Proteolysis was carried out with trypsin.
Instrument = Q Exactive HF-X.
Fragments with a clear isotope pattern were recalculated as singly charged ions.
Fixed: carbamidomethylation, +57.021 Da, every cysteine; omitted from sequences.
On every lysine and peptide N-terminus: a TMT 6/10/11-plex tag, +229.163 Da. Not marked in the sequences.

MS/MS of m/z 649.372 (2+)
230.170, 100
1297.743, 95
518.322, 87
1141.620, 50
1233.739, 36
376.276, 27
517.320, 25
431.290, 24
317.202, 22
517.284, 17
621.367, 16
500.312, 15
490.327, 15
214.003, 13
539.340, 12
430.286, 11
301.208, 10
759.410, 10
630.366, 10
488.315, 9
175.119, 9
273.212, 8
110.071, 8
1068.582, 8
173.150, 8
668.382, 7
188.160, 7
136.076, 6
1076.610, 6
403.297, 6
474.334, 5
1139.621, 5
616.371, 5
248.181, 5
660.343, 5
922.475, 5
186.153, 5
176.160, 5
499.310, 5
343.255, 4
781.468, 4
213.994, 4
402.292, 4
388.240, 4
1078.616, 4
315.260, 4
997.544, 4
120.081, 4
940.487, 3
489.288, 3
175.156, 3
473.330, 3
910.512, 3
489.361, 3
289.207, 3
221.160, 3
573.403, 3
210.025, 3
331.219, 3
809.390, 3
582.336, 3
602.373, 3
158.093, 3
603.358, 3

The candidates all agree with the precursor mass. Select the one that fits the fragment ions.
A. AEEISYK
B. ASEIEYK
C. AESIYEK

Selected: B, ASEIEYK.

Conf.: 0.99
What each peak is: y1 +K 376.276, y2 +Y 539.340, y3 +E 668.382, y4 +I 781.468, y5 +E 910.512, y6 +S 997.544, b1 +A 301.208, b2 +S 388.240, b3 +E 517.284, b4 +I 630.366, b5 +E 759.410, b6 +Y 922.475, a1 273.212, a3 489.288, a4 602.373, precursor 1297.743, immonium Y 136.076, whole tag 230.170